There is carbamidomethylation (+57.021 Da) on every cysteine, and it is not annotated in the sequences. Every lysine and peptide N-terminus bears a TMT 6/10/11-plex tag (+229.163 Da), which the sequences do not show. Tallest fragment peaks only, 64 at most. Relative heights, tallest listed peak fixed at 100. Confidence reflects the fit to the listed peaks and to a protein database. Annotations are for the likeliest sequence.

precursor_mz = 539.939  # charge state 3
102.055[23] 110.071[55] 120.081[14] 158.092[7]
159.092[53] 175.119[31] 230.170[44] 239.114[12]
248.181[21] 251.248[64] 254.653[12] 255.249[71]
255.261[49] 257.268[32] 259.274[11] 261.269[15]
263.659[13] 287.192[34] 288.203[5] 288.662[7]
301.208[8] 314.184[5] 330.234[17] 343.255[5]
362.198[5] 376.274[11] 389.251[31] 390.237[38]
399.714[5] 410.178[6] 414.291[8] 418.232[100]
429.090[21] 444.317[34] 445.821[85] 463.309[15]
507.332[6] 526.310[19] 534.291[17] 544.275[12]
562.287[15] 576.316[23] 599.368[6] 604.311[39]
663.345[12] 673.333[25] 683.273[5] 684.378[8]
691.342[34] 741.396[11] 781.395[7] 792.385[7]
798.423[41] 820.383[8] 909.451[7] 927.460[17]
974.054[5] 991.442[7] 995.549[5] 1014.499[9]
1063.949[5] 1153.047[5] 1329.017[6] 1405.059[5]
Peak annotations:
* 102.06 = imm. E
* 110.07 = imm. H
* 158.09 = y1-NH3
* 159.09 = imm. W
* 175.12 = y1
* 230.17 = cleaved tag
* 239.11 = internal TH
* 254.65 = y4-H2O^2
* 263.66 = y4^2
* 287.19 = b1
* 288.20 = y2
* 314.18 = y5^2
* 362.20 = y7-H2O^2
* 389.25 = y3
* 390.24 = a2
* 399.71 = y8^2
* 418.23 = b2
* 526.31 = y4
* 576.32 = a3
* 604.31 = b3
* 663.35 = a4
* 673.33 = b4-H2O
* 684.38 = y6
* 691.34 = b4
* 741.40 = y7
* 781.40 = y8-NH3
* 798.42 = y8
* 820.38 = b5
* 909.45 = y9-H2O
* 927.46 = y9
* 991.44 = b8
* 1014.50 = y10
Possible peptides:
1. GMWSEGGGTHTIR 99%
Mods: only the fixed ones | Calculated mass: 1616.7932 Da | Share of listed intensity explained: 56% | Backbone bonds with an ion: 12 of 12 | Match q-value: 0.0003

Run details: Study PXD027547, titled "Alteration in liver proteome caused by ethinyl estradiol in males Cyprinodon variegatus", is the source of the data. Species of origin: Cyprinodon variegatus. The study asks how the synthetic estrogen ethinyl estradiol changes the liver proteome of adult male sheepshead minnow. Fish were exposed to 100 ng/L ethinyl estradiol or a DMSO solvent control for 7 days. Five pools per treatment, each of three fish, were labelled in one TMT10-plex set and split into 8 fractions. The sample: run type: fraction series; material: liver; sex: male; TMT mix: 5 ethinyl estradiol 100 ng/L pools and 5 solvent control (DMSO) pools; time: 7 days exposure. The proteins underwent trypsin digestion. Data acquired on LTQ Orbitrap Elite.